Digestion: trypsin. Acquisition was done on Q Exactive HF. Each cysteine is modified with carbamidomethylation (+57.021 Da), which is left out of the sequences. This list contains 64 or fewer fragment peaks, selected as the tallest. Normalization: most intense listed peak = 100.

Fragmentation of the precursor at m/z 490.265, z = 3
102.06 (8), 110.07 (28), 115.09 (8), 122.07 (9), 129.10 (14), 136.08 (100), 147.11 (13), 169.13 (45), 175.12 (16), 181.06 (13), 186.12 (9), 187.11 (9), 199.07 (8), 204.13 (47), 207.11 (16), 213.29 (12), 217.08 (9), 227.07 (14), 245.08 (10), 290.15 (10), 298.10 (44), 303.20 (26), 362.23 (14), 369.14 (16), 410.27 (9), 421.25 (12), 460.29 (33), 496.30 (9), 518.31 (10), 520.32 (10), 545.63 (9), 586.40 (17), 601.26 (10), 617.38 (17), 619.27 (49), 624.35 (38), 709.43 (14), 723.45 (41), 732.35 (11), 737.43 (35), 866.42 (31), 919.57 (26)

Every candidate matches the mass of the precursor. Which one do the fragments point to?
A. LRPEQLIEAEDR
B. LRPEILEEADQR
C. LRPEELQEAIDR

A, LRPEQLIEAEDR.

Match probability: 99%
Fragment ions:
y1 +R	175.12
y2 +D	290.15
y5 +EAE	619.27
y6 +I	732.35
b4	496.30
b5 +Q	624.35
b6 +L	737.43
y5-18	601.26
E immonium	102.06